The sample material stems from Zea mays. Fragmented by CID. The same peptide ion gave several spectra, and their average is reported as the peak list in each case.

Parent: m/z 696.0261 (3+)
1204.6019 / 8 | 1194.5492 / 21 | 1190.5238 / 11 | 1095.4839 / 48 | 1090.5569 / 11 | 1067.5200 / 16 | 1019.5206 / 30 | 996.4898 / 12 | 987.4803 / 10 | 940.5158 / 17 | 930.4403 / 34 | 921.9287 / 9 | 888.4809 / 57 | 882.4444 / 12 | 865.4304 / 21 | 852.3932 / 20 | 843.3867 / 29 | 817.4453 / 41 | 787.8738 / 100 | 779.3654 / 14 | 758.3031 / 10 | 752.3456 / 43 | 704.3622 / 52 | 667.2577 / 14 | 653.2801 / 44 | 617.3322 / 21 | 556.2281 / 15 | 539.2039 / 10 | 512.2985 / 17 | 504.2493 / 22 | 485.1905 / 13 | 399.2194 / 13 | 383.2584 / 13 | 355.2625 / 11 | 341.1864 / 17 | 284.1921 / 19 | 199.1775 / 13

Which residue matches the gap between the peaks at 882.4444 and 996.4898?
The gap amounts to 114.0454; the matching residue is asparagine (N) at residue mass 114.0429.

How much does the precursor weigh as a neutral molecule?
Using (m/z − 1.00728) × 3, the mass is 2085.056 Da.

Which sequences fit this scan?
IIGVEPSDANAMALSLYHGK
How sure: 0.99

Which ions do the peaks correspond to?
a2 at 199.18 | b3 at 284.19 | y3 at 341.19 | a4 at 355.26 | b4 at 383.26 | int(IGVE) at 399.22 | int(PSDAN) at 485.19 | y4 at 504.25 | b5 at 512.30 | int(PSDANA) at 556.23 | y5 at 617.33 | y6 at 704.36 | y15-17^2 at 779.37 | y15^2 at 787.87 | y7 at 817.45 | y16-18^2 at 843.39 | y16^2 at 852.39 | b9 at 882.44 | y8 at 888.48 | y18-17^2 at 921.93 | y18^2 at 930.44 | b10 at 996.49 | y9 at 1019.52 | b11 at 1067.52 | y10 at 1090.56 | y11 at 1204.60